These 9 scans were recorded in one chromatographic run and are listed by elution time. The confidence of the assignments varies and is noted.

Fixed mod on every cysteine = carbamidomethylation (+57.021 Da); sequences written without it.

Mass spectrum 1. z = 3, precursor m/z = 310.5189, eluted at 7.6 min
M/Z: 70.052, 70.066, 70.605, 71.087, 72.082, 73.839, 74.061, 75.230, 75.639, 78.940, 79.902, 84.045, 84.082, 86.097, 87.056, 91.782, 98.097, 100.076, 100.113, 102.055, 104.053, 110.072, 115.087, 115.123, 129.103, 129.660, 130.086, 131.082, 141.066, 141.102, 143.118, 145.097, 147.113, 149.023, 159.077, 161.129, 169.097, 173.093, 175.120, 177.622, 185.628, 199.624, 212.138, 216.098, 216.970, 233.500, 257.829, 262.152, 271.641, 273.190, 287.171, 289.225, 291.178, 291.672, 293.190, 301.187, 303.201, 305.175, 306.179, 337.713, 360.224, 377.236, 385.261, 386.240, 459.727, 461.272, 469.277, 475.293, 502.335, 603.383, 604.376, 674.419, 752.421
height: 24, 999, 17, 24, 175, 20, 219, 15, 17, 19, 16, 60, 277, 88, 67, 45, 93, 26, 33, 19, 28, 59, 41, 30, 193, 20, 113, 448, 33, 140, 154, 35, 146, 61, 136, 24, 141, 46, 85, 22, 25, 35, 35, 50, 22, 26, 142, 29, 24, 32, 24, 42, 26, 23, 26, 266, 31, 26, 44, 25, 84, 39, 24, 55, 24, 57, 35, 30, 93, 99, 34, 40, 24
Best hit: K[Methyl]SAPATGGVK
Certainty: 90%
Theoretical neutral mass: 928.5342 Da
Residues the ladder does not order: K1-A3, G8-V9
Marked peaks:
| m/z | ion |
|---|---|
| 70.066 | imm P |
| 72.082 | imm V |
| 74.061 | y1(2+) |
| 84.082 | imm K-17 |
| 115.123 | a1 |
| 129.103 | y1-18 |
| 130.086 | y1-17 |
| 131.082 | internal SA-28 |
| 141.066 | internal SA-18 |
| 141.102 | internal AP-28 |
| 145.097 | internal AT-28 |
| 147.113 | y1 |
| 159.077 | internal SA |
| 169.097 | internal AP |
| 173.093 | internal AT |
| 199.624 | b4(2+) |
| 212.138 | b2-18 |
| 216.098 | internal TGG |
| 273.190 | a3 |
| 301.187 | b3 |
| 303.201 | y3 |
| 305.175 | b7-18(2+) |
| 306.179 | y7-18(2+) |
| 360.224 | y4 |
| 461.272 | y5 |
| 469.277 | b5 |

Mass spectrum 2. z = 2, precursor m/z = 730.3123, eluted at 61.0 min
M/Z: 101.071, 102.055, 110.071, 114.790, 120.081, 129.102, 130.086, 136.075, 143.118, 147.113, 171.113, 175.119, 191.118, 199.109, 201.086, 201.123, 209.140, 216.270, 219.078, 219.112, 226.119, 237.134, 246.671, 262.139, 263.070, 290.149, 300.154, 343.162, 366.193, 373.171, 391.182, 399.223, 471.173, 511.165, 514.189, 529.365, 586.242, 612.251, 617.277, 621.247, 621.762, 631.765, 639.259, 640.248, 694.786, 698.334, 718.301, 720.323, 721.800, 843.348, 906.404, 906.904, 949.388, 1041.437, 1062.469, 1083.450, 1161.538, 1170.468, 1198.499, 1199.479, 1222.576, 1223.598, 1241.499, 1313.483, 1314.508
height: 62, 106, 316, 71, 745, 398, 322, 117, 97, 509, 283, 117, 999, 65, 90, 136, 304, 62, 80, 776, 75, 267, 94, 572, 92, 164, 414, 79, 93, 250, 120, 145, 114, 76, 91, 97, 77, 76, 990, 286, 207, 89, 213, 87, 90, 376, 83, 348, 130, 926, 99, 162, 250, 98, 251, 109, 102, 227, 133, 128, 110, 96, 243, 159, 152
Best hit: AFASDITDPEEDK + a sodium ion in place of a proton (+21.982 Da) (site open)
Certainty: 90%
Marked peaks:
| m/z | ion |
|---|---|
| 102.055 | imm E |
| 120.081 | imm F |
| 129.102 | y1-18 |
| 130.086 | y1-17 |
| 147.113 | y1 |
| 191.118 | a2 |
| 219.112 | b2 |
| 262.139 | y2 |
| 290.149 | b3 |
| 373.171 | y3-18 |
| 391.182 | y3 |
| 471.173 | internal DPEE |
| 514.189 | b5 |
| 612.251 | y11-18(2+) |
| 617.277 | y5 |
| 694.786 | y12(2+) |
| 721.800 | precursor-17(2+) |
| 843.348 | b8 |
| 1083.450 | y9 |
| 1170.468 | y10 |
| 1198.499 | b11 |
| 1241.499 | y11 |

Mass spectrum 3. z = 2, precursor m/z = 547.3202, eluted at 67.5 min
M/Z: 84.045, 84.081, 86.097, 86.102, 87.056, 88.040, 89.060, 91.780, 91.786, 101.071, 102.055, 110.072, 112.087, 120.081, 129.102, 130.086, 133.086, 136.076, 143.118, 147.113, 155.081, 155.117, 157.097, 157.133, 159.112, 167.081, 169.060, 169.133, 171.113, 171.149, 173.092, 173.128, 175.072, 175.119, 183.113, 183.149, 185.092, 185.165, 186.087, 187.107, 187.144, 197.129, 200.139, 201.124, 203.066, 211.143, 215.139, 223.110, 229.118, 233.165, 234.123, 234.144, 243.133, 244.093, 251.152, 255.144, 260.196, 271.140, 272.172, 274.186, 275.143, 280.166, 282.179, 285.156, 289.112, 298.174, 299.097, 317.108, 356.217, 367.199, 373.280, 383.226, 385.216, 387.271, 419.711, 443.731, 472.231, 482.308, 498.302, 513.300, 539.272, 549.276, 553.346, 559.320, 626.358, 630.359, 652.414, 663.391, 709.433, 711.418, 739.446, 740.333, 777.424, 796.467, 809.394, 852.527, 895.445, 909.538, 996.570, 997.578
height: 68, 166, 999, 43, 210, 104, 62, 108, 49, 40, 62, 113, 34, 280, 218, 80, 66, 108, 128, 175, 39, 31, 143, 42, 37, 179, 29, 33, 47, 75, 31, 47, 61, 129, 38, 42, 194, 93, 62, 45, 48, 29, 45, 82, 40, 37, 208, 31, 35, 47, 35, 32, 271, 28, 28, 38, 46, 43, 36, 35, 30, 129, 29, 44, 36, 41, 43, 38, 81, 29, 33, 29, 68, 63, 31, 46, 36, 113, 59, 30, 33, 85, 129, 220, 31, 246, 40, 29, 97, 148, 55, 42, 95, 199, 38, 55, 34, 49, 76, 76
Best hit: PSLSGVAPLPR
Certainty: 99%
Theoretical neutral mass: 1092.6291 Da
Residues the ladder does not order: P1-S2, P8-L9
Marked peaks:
| m/z | ion |
|---|---|
| 86.097 | imm L/I |
| 112.087 | imm R-17 |
| 157.097 | a2 |
| 167.081 | b2-18 |
| 175.119 | y1 |
| 185.092 | b2 |
| 255.144 | y2-17 |
| 272.172 | y2 |
| 280.166 | b3-18 |
| 282.179 | internal APL |
| 298.174 | b3 |
| 367.199 | b4-18 |
| 482.308 | y4 |
| 553.346 | y5 |
| 652.414 | y6 |
| 709.433 | y7 |
| 796.467 | y8 |

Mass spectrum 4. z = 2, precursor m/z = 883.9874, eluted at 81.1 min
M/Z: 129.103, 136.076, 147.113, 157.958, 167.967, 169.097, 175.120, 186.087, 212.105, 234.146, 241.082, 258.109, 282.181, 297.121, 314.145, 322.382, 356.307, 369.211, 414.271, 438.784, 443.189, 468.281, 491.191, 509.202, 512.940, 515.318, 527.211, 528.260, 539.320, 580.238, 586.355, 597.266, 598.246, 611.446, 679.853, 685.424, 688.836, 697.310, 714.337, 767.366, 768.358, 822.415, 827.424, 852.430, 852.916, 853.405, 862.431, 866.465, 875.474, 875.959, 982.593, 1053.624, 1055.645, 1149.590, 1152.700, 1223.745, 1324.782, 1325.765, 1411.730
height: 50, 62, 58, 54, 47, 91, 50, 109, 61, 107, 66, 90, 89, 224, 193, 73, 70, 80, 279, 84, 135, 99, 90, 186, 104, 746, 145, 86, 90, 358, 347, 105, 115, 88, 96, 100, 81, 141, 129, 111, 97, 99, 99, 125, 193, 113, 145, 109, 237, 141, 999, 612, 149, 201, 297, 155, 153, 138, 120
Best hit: QGQETAVAPSLVAPALSK
Certainty: 99%
Theoretical neutral mass: 1765.9574 Da
Residues the ladder does not order: Q1-G2, P9-L11, P14-L16
Marked peaks:
| m/z | ion |
|---|---|
| 129.103 | y1-18 |
| 147.113 | y1 |
| 169.097 | internal AP |
| 186.087 | b2 |
| 234.146 | y2 |
| 258.109 | internal QE |
| 282.181 | internal PAL |
| 297.121 | b3-17 |
| 314.145 | b3 |
| 369.211 | internal APSL |
| 443.189 | b4 |
| 468.281 | internal PSLVA |
| 515.318 | y5 |
| 527.211 | b5-17 |
| 586.355 | y6 |
| 597.266 | b6-18 |
| 598.246 | b6-17 |
| 685.424 | y7 |
| 697.310 | b7-17 |
| 714.337 | b7 |
| 767.366 | b8-18 |
| 768.358 | b8-17 |
| 875.474 | precursor-17(2+) |
| 982.593 | y10 |
| 1053.624 | y11 |
| 1152.700 | y12 |
| 1223.745 | y13 |
| 1324.782 | y14 |

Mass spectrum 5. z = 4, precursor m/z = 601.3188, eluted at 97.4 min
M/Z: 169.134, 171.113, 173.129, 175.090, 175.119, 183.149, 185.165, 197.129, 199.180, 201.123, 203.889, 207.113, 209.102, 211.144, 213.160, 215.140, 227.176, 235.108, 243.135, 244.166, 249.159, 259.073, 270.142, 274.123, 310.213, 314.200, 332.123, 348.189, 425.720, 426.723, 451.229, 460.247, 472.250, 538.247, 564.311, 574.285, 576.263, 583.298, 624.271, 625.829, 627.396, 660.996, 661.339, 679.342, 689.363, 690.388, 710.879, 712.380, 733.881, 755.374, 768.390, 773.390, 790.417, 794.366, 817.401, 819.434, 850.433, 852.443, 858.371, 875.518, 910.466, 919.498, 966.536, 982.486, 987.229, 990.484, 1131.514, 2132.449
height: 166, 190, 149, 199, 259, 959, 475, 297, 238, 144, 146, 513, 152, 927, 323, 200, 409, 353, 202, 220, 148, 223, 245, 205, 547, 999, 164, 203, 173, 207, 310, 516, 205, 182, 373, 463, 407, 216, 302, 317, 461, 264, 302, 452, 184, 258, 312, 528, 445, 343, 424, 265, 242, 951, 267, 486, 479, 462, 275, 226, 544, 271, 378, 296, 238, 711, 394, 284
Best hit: PLVLCGDLNVAHEEIDLRNPK
Certainty: 99%
Theoretical neutral mass: 2401.2424 Da
Residues the ladder does not order: P1-L2, G6-D7, L8-N9, H12-D16, L17-N19, P20-K21
Marked peaks:
| m/z | ion |
|---|---|
| 183.149 | a2 |
| 211.144 | b2 |
| 244.166 | y2 |
| 310.213 | b3 |
| 314.200 | y5(2+) |
| 625.829 | y10(2+) |
| 627.396 | y5 |
| 661.339 | y11(2+) |
| 710.879 | y12(2+) |
| 755.374 | b7 |
| 850.433 | b8-18 |
| 910.466 | y16(2+) |
| 966.536 | y8-18 |
| 982.486 | b9 |
| 990.484 | y17(2+) |

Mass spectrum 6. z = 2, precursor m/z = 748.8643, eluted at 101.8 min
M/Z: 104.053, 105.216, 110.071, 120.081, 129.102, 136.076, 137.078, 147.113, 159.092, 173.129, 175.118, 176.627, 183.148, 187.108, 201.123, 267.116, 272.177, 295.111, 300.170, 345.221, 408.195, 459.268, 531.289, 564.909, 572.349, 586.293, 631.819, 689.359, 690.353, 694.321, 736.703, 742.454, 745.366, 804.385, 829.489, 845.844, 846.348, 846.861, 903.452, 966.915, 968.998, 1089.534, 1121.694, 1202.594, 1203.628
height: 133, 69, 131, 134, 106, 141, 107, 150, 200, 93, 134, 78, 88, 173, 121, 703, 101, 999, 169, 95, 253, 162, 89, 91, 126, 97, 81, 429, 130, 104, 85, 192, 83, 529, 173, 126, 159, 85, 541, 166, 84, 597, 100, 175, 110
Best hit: MYIWVDGTGEGLR
Certainty: 99%
Theoretical neutral mass: 1495.7129 Da
Residues the ladder does not order: M1-Y2, G7-T8, G9-E10, G11-L12
Marked peaks:
| m/z | ion |
|---|---|
| 104.053 | imm M |
| 136.076 | imm Y |
| 159.092 | imm W |
| 175.118 | y1 |
| 267.116 | a2 |
| 272.177 | internal IW-28 |
| 295.111 | b2 |
| 300.170 | internal IW |
| 345.221 | y3 |
| 408.195 | b3 |
| 531.289 | y5 |
| 689.359 | y7 |
| 804.385 | y8 |
| 903.452 | y9 |
| 1089.534 | y10 |

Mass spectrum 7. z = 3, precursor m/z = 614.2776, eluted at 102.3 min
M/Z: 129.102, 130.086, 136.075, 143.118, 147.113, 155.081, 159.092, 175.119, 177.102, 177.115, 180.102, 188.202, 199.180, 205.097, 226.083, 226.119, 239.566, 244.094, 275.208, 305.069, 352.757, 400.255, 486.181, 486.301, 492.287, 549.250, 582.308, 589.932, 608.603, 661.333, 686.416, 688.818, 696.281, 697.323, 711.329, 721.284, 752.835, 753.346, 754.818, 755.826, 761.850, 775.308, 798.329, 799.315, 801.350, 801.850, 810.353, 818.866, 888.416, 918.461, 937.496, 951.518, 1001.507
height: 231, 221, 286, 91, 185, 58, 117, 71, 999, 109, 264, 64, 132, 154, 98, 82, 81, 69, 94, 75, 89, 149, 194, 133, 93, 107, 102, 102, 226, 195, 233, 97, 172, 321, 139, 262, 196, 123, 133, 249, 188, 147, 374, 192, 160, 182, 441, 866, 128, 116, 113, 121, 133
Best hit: GFNEGLWEIENNPGVK plus a calcium ion in place of two protons (+37.947 Da), site not determined
Certainty: 40%
Marked peaks:
| m/z | ion |
|---|---|
| 129.102 | y1-18 |
| 130.086 | y1-17 |
| 147.113 | y1 |
| 155.081 | internal PG |
| 159.092 | imm W |
| 177.102 | a2 |
| 205.097 | b2 |
| 226.083 | internal NE-18 |
| 244.094 | internal NE |
| 400.255 | y4 |
| 608.603 | precursor-17(3+) |
| 697.323 | y12(2+) |
| 752.835 | y13-18(2+) |
| 761.850 | y13(2+) |
| 810.353 | y14-17(2+) |
| 818.866 | y14(2+) |

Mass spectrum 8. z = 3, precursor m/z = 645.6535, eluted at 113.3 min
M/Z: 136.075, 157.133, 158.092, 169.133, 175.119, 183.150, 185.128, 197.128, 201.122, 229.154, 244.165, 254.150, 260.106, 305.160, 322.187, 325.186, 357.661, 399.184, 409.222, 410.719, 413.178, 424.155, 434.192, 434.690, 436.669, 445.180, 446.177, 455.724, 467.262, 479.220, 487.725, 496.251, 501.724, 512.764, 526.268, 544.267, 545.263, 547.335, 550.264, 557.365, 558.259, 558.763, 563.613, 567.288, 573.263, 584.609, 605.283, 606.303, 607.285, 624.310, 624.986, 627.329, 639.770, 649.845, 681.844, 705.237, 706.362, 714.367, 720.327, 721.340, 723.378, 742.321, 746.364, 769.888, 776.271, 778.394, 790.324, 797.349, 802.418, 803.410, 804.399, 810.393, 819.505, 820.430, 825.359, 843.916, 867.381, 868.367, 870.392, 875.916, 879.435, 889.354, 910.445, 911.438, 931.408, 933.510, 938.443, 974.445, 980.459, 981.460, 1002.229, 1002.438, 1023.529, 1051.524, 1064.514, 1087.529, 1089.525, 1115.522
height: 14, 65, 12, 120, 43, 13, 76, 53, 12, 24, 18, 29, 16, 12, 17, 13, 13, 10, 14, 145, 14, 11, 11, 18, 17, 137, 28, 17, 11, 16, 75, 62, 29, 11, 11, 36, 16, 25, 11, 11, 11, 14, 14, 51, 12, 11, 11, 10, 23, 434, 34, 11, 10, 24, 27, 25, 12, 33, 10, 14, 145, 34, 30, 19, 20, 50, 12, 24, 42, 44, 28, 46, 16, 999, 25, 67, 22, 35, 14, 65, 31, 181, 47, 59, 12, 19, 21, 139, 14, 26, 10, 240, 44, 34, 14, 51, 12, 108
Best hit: not identified

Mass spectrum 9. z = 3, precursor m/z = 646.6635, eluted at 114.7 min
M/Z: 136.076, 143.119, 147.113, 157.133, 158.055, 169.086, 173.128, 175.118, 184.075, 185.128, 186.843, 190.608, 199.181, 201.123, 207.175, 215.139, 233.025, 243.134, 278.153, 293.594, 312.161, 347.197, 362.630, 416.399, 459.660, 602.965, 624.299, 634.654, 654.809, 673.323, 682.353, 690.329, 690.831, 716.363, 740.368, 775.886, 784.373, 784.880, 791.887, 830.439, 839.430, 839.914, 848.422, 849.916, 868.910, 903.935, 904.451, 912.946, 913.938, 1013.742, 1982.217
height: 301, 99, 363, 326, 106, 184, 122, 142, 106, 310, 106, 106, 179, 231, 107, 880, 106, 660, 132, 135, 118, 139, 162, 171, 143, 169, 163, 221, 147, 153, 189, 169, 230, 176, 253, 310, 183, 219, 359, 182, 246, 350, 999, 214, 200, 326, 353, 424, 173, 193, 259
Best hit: unknown

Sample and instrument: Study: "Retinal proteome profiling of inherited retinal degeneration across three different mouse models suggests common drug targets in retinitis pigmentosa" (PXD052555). Source species: Mus musculus. Experimental condition: material: retina; genotype: wild type; health: healthy; time: postnatal day 38; setting: dark rearing to postnatal day 28, then cyclic light rearing for 9 days; sex: male. Protease used: trypsin. Fragmentation by HCD; spectra measured on Q Exactive.